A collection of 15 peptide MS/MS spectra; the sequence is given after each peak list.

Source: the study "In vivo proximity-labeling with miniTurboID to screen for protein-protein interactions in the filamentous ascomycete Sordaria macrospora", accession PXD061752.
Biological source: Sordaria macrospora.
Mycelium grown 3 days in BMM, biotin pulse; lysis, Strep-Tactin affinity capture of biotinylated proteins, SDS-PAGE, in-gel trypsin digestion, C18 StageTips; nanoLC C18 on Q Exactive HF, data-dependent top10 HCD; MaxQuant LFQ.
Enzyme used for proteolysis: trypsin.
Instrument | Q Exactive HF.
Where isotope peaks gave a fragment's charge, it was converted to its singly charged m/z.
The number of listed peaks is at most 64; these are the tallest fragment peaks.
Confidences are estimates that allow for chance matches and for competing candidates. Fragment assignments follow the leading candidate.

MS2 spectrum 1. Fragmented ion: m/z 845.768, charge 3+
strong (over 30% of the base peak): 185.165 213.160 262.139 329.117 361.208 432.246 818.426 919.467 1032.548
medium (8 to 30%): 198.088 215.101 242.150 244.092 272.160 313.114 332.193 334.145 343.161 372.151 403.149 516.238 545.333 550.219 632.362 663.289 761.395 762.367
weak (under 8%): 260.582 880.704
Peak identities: 262.139 [y2+]; 361.208 [y3+]; 432.246 [y4+]; 545.333 [y5+]; 632.362 [y6+]; 818.426 [y8+]; 919.467 [y9+]; 1032.548 [y10+]; 213.160 [b2+]; 762.367 [b7+]; 185.165 [a2+]; 215.101 [int VD]; 242.150 [int LQ]; 244.092 [int DQ]; 272.160 [int SAL]; 343.161 [int QVD]; 403.149 [int TDDA]
Interpretation: IVTDDAFLQVDQSALTGESLAVDK - 90%
Mods: none
Molecular formula: C110H179N27O41
Calculated monoisotopic mass: 2534.2752 Da
Source protein: Plasma membrane ATPase (SMACR_02399, A0A8S8ZI81)
Protein positions: 218-241
Order not fixed by the main ion series: I1-V2, T3-F7, L8-A14, G17-E18, D23-K24

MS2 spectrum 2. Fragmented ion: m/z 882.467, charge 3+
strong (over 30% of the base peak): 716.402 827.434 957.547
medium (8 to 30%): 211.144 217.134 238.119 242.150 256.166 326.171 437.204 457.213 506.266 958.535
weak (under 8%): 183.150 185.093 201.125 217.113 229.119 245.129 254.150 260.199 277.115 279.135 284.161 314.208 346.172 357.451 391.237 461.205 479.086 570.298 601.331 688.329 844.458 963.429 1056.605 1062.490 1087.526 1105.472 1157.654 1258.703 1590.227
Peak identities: 260.199 [y2+]; 391.237 [y3+]; 506.266 [y4+]; 716.402 [y6+]; 844.458 [y7+]; 957.547 [y8+]; 1056.605 [y9+]; 1157.654 [y10+]; 1258.703 [y11+]; 256.166 [b3+]; 601.331 [b6+]; 827.434 [y7-NH3+]; 183.150 [int LP-CO]; 201.125 [int LS]; 211.144 [int LP]; 217.134 [int PF-CO]; 229.119 [int ID]; 242.150 [int IQ]; 245.129 [int PF]; 314.208 [int TVI]; 326.171 [int PID]; 457.213 [int PIDM]; 570.298 [int PIDMI]
Interpretation: AALPFTNGGLSGMVATTVIQPIDMIK - 90%
Mods: none
Molecular formula: C118H197N29O35S2
Calculated monoisotopic mass: 2644.3968 Da
Source protein: Mitochondrial 2-oxoglutarate/malate carrier protein (SMACR_12602, A0A8S8ZQB5)
Protein positions: 42-67
Order not fixed by the main ion series: A1-L3, P4-T6, N7-A15, P21-I22, I25-K26

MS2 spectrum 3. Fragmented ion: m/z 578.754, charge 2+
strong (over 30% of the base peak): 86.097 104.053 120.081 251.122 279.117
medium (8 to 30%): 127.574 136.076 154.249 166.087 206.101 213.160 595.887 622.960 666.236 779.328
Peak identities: 666.236 [y5+]; 779.328 [y6+]; 279.117 [b2+]; 251.122 [a2+]; 213.160 [int VL]; 86.097 [L/I immonium]; 104.053 [M immonium]; 120.081 [F immonium]
Interpretation: MFVLDEC(cam)DK - 90%
Mods: carbamidomethylation on C7
Molecular formula: C49H77N11O17S2
Calculated monoisotopic mass: 1155.4940 Da
Source protein: ATP-dependent RNA helicase SUB2 (SMACR_05233, A0A8S8ZT97)
Protein positions: 199-207
Order not fixed by the main ion series: M1-F2, D5-K9

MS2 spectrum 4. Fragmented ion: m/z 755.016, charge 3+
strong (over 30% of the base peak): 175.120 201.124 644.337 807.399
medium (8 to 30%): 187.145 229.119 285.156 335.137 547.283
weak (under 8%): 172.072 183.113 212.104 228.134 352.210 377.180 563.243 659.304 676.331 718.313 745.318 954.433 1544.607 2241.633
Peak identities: 175.120 [y1+]; 377.180 [y3+]; 547.283 [y5+]; 644.337 [y6+]; 807.399 [y7+]; 954.433 [y8+]; 229.119 [b2+]; 563.243 [b5+]; 676.331 [b6+]; 659.304 [b6-NH3+]; 201.124 [a2+]; 172.072 [int GN]; 228.134 [int NI]; 285.156 [int GNI]; 335.137 [int YGN]
Interpretation: DLYGNIVMSGGTTM(ox)YPGLSDR - 85%
Mods: oxidation on M14
Molecular formula: C96H151N25O34S2
Calculated monoisotopic mass: 2262.0297 Da
Order not fixed by the main ion series: D1-L2, Y3-N5, V7-T13, G17-L18, S19-D20

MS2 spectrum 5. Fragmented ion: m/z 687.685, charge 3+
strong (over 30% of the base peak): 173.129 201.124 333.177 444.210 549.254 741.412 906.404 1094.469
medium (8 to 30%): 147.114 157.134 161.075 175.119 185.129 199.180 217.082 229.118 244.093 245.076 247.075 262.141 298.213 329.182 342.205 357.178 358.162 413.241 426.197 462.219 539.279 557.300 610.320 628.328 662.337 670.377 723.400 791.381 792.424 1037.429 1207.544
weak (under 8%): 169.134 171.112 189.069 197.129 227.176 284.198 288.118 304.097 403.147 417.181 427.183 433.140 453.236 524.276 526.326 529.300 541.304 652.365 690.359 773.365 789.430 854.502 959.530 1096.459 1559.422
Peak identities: 147.114 [y1+]; 262.141 [y2+]; 333.177 [y3+]; 462.219 [y4+]; 549.254 [y5+]; 662.337 [y6+]; 791.381 [y7+]; 906.404 [y8+]; 1094.469 [y10+]; 1207.544 [y11+]; 201.124 [b2+]; 329.182 [b3+]; 444.210 [b4+]; 557.300 [b5+]; 670.377 [b6+]; 741.412 [b7+]; 854.502 [b8+]; 773.365 [y7-H2O+]; 426.197 [b4-H2O+]; 427.183 [b4-NH3+]; 539.279 [b5-H2O+]; 652.365 [b6-H2O+]; 723.400 [b7-H2O+]; 173.129 [a2+]; 529.300 [a5+]; 157.134 [int IA-CO]; 161.075 [int GM-CO]; 171.112 [int LG]; 185.129 [int IA]; 189.069 [int GM]; 199.180 [int II-CO]; 217.082 [int SE]; 227.176 [int II]; 229.118 [int DI]; 244.093 [int QD]; 245.076 [int DE]; 247.075 [int MD]; 284.198 [int ILG]; 288.118 [int SEA]; 298.213 [int IIA]; 304.097 [int GMD]; 342.205 [int DII]; 357.178 [int LQD]; 358.162 [int DEL]; 403.147 [int SEAD]; 413.241 [int DIIA]; 417.181 [int LGMD]; 433.140 [int GMDE]
Interpretation: SLQDIIAILGMDELSEADK - 99%
Mods: none
Molecular formula: C88H149N21O33S
Calculated monoisotopic mass: 2060.0347 Da
Source protein: ATP synthase subunit beta (SMACR_04164, A0A8S8ZKG8)
Protein positions: 421-439
Order not fixed by the main ion series: S1-L2, G10-M11

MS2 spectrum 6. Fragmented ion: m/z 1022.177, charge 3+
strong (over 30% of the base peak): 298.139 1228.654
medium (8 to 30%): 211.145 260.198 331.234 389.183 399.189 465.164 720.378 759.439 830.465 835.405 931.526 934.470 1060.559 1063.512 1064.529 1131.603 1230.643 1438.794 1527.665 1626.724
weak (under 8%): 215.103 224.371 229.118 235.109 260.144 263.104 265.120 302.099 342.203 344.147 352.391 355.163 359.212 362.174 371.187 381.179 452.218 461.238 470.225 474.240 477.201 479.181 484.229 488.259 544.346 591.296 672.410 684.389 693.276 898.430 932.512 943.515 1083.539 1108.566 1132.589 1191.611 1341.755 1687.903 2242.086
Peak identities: 260.198 [y2+]; 331.234 [y3+]; 544.346 [y5+]; 672.410 [y6+]; 759.439 [y7+]; 830.465 [y8+]; 931.526 [y9+]; 1060.559 [y10+]; 1131.603 [y11+]; 1228.654 [y12+]; 1341.755 [y13+]; 1438.794 [y14+]; 260.144 [b2+]; 359.212 [b3+]; 474.240 [b4+]; 720.378 [b6+]; 835.405 [b7+]; 934.470 [b8+]; 1063.512 [b9+]; 1527.665 [b13+]; 1626.724 [b14+]; 211.145 [int PL]; 215.103 [int VD]; 229.118 [int VE]; 235.109 [int YA]; 263.104 [int DF]; 298.139 [int PAE]; 302.099 [int ADD]; 344.147 [int DVE]; 362.174 [int VDF]; 399.189 [int PAET]; 461.238 [int VDFV]; 465.164 [int YADD]; 470.225 [int PAETA]; 477.201 [int DFVD]; 479.181 [int EYAD]
Interpretation: MKVDFVDVEYADDVPLPAETASQNVALK - 99%
Mods: none
Molecular formula: C136H214N32O46S
Calculated monoisotopic mass: 3063.5111 Da
Source protein: glutamine--fructose-6-phosphate transaminase (isomerizing) (SMACR_00314, A0A8S9A5X9)
Protein positions: 207-234
Order not fixed by the main ion series: M1-K2, F5-V6, Y10-D13, N24-V25, L27-K28

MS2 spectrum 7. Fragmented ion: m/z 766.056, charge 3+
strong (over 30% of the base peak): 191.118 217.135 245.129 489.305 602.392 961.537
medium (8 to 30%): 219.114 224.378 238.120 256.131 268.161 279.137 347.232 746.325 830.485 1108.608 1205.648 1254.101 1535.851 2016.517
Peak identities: 347.232 [y3+]; 489.305 [y5+]; 602.392 [y6+]; 830.485 [y8+]; 961.537 [y9+]; 1108.608 [y10+]; 1205.648 [y11+]; 219.114 [b2+]; 191.118 [a2+]; 217.135 [int PF-CO]; 238.120 [int TPG-H2O]; 245.129 [int PF]; 256.131 [int TPG]
Interpretation: AFDSNSITPGTPFMDILAASLK - 90%
Mods: none
Molecular formula: C103H162N24O33S
Calculated monoisotopic mass: 2295.1457 Da
Source protein: 5'-3' exoribonuclease (SMACR_02370, A0A8S8ZRR8)
Protein positions: 161-182
Order not fixed by the main ion series: A1-F2, D3-T11, D15-I16, S20-K22

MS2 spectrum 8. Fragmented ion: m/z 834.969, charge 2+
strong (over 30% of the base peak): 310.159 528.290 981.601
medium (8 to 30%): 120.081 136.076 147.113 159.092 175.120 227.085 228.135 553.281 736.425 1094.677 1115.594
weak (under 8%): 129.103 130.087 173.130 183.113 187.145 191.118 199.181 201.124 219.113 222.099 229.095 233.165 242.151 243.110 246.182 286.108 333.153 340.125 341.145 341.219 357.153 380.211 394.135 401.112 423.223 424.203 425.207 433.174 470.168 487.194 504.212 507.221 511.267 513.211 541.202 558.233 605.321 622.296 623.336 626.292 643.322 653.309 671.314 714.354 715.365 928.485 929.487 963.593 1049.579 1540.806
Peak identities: 147.113 [y1+]; 246.182 [y2+]; 981.601 [y9+]; 1094.677 [y10+]; 219.113 [b2+]; 333.153 [b3+]; 504.212 [b5+]; 129.103 [y1-H2O+]; 130.087 [y1-NH3+]; 963.593 [y9-H2O+]; 487.194 [b5-NH3+]; 558.233 [b6-NH3+]; 671.314 [b7-NH3+]; 191.118 [a2+]; 242.151 [int GAL]; 243.110 [int NGA]; 357.153 [int ANNG]; 423.223 [int LPPD]; 623.336 [int PPDLSL]; 120.081 [F immonium]
Interpretation: FANNGALPPDLSLIVK - 90%
Mods: none
Molecular formula: C77H125N19O22
Calculated monoisotopic mass: 1667.9247 Da
Source protein: quinol--cytochrome-c reductase (SMACR_08476, A0A8S8ZGR1)
Protein positions: 176-191
Order not fixed by the main ion series: F1-A2, N4-G5, P8-I14

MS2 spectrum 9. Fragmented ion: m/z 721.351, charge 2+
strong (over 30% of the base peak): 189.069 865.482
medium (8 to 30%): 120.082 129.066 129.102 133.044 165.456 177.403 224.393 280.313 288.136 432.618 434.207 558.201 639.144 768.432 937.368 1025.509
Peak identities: 768.432 [y7+]; 865.482 [y8+]; 1025.509 [y9+]; 189.069 [b2+]; 288.136 [b3+]; 133.044 [C(cam) immonium]
Interpretation: MGVEC(cam)PPPLTNAR - 90%
Mods: carbamidomethylation on C5
Molecular formula: C60H100N18O19S2
Calculated monoisotopic mass: 1440.6854 Da
Source protein: lysine--tRNA ligase (SMACR_01083, A0A8S8ZWU0)
Protein positions: 446-458
Order not fixed by the main ion series: M1-G2, P7-R13

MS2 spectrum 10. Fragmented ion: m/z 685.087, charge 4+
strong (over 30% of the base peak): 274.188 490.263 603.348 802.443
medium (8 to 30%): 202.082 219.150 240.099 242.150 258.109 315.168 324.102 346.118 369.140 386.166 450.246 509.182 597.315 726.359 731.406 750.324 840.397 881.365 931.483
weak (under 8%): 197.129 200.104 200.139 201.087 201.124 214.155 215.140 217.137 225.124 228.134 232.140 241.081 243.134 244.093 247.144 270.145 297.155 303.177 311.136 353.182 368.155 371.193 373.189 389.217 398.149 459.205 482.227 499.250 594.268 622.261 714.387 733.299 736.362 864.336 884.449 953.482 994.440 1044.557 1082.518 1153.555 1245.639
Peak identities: 274.188 [y2+]; 389.217 [y3+]; 490.263 [y4+]; 603.348 [y5+]; 731.406 [y6+]; 802.443 [y7+]; 931.483 [y8+]; 1245.639 [y11+]; 324.102 [b2+]; 509.182 [b4+]; 622.261 [b5+]; 750.324 [b6+]; 881.365 [b7+]; 994.440 [b8+]; 733.299 [b6-NH3+]; 864.336 [b7-NH3+]; 594.268 [a5+]; 197.129 [int IT-H2O]; 200.104 [int AQ]; 200.139 [int NL-CO]; 201.087 [int EA]; 201.124 [int IS]; 202.082 [int SN]; 214.155 [int QL-CO]; 215.140 [int IT]; 225.124 [int LE-H2O]; 228.134 [int NL]; 240.099 [int QE-H2O]; 242.150 [int QL]; 243.134 [int LE]; 258.109 [int QE]; 297.155 [int ISN-H2O]; 315.168 [int ISN]; 346.118 [int C(cam)GQ]; 353.182 [int IQE-H2O]; 368.155 [int QEQ-H2O]; 371.193 [int IQE]; 373.189 [int LQM]; 386.166 [int QEQ]; 459.205 [int C(cam)GQL]; 499.250 [int IQEQ]
Interpretation: YC(cam)GQLQMIQEQISNLEAQITDVR - 99%
Mods: carbamidomethylation on C2
Molecular formula: C115H189N33O40S2
Calculated monoisotopic mass: 2736.3211 Da
Source protein: Keratin, type I cytoskeletal 9 (KRT9, P35527)
Protein positions: 405-427
Order not fixed by the main ion series: Y1-C2, G3-Q4, Q9-I12, S13-L15, V22-R23

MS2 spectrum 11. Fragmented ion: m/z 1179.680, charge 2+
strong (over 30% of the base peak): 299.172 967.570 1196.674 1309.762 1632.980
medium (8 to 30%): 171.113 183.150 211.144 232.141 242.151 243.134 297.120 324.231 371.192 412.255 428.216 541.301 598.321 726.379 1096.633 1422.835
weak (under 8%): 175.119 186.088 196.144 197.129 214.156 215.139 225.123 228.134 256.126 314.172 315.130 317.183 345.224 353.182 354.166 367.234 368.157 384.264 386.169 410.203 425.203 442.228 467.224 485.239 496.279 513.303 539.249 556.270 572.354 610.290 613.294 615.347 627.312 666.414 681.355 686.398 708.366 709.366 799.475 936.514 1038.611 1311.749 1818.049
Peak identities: 175.119 [y1+]; 232.141 [y2+]; 345.224 [y3+]; 572.354 [y5+]; 686.398 [y6+]; 799.475 [y7+]; 967.570 [y9+]; 1038.611 [y10+]; 1196.674 [y12+]; 1309.762 [y13+]; 1422.835 [y14+]; 1632.980 [y16+]; 1818.049 [y18+]; 171.113 [b2+]; 299.172 [b3+]; 412.255 [b4+]; 541.301 [b5+]; 598.321 [b6+]; 726.379 [b7+]; 936.514 [b9+]; 708.366 [b7-H2O+]; 384.264 [a4+]; 513.303 [a5+]; 183.150 [int PI-CO]; 186.088 [int GQ]; 197.129 [int LT-H2O]; 211.144 [int PI]; 214.156 [int QI-CO]; 215.139 [int LT]; 225.123 [int IE-H2O]; 228.134 [int VQ]; 242.151 [int QI]; 243.134 [int IE]; 297.120 [int EGQ-H2O]; 315.130 [int EGQ]; 324.231 [int PII]; 353.182 [int QIE-H2O]; 371.192 [int QIE]; 428.216 [int QIEG]
Interpretation: AVQIEGQPIILTGAPALNNLLGR - 99%
Mods: none
Molecular formula: C105H180N30O31
Calculated monoisotopic mass: 2357.3431 Da
Source protein: Biotin carboxylase (SMACR_09567, A0A8S8ZG96)
Protein positions: 1769-1791
Order not fixed by the main ion series: A1-V2, P8-I9, T12-G13, P15-A16, N19-L20

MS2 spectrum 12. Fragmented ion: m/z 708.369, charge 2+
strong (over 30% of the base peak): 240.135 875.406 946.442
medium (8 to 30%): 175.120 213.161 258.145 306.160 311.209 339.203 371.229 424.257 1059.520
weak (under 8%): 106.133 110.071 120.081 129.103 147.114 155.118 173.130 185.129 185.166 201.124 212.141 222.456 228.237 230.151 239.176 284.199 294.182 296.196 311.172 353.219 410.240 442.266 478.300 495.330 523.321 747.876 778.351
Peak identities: 175.120 [y1+]; 306.160 [y2+]; 778.351 [y8+]; 875.406 [y9+]; 946.442 [y10+]; 1059.520 [y11+]; 258.145 [b3+]; 240.135 [b3-H2O+]; 339.203 [b4-H2O+]; 523.321 [b6-H2O+]; 129.103 [a2+]; 230.151 [a3+]; 173.130 [int TV-CO]; 185.129 [int LA]; 185.166 [int VL-CO]; 201.124 [int TV]; 213.161 [int VL]; 284.199 [int VLA]; 371.229 [int GTVL]
Interpretation: VGTVLAPGGGATEMR - 99%
Mods: none
Molecular formula: C59H102N18O20S
Calculated monoisotopic mass: 1414.7238 Da
Source protein: acetyl-CoA C-acyltransferase (SMACR_03432, A0A8S8ZM99)
Protein positions: 84-98
Order not fixed by the main ion series: V1-T3, G8-E13

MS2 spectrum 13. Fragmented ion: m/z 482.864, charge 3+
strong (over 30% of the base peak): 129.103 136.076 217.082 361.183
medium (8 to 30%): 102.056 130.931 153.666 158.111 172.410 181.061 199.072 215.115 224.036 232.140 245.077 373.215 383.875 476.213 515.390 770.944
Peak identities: 232.140 [y2+]; 361.183 [y3+]; 476.213 [y4+]; 245.077 [b2+]; 215.115 [y2-NH3+]; 217.082 [a2+]; 102.056 [E immonium]; 136.076 [Y immonium]
Interpretation: DEYREDYDEGR - 90%
Mods: none
Molecular formula: C59H83N17O26
Calculated monoisotopic mass: 1445.5695 Da
Source protein: Nuclear cap-binding protein subunit 2 (SMACR_05283, A0A8S8ZN74)
Protein positions: 153-163
Order not fixed by the main ion series: D1-E2, Y3-Y7, G10-R11

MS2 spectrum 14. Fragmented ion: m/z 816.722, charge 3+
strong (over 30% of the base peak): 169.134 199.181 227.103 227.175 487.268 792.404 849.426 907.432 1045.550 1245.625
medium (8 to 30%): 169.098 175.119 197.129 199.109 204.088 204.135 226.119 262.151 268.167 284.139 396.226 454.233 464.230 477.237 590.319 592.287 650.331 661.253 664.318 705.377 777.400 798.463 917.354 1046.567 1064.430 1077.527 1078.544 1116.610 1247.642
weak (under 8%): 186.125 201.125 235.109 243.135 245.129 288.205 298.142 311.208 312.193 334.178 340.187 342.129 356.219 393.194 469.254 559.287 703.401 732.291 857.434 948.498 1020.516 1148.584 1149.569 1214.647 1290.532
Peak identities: 204.135 [y2+]; 487.268 [y4+]; 650.331 [y5+]; 849.426 [y7+]; 948.498 [y8+]; 1045.550 [y9+]; 169.098 [b2+]; 298.142 [b3+]; 732.291 [b7+]; 1064.430 [b11+]; 1290.532 [b13+]; 186.125 [y2-H2O+]; 469.254 [y4-H2O+]; 268.167 [int PVA]; 340.187 [int PEI]; 342.129 [int PED]; 396.226 [int PVAQ]; 559.287 [int PVAQY]; 661.253 [int PEDFGD]
Interpretation: APEDFGDGGAFPEIPVAQYPWGK - 99%
Mods: none
Molecular formula: C115H158N26O34
Calculated monoisotopic mass: 2447.1434 Da
Source protein: Pre-mRNA-processing protein 45 (SMACR_02645, A0A8S9A020)
Protein positions: 64-86
Order not fixed by the main ion series: A1-P2, D4-D7, G8-F11, P12-E13, A17-Q18, P20-W21, G22-K23

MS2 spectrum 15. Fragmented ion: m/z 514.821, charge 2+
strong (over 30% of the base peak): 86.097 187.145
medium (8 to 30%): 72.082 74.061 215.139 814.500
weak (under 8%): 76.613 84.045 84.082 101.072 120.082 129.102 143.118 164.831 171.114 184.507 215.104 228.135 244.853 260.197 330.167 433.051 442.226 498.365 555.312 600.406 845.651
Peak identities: 260.197 [y2+]; 600.406 [y5+]; 814.500 [y7+]; 215.139 [b2+]; 330.167 [b3+]; 129.102 [y1-H2O+]; 74.061 [a1+]; 187.145 [a2+]; 215.104 [int DV]; 228.135 [int IN]; 72.082 [V immonium]; 84.082 [K-NH3 immonium]; 86.097 [L/I immonium]
Interpretation: TLDVINILK - 95%
Mods: none
Molecular formula: C47H85N11O14
Calculated monoisotopic mass: 1027.6277 Da
Source protein: TATA-binding protein-associated factor mot1 (SMACR_02000, A0A8S8ZLZ6)
Protein positions: 116-124
Order not fixed by the main ion series: T1-L2, I5-I7, L8-K9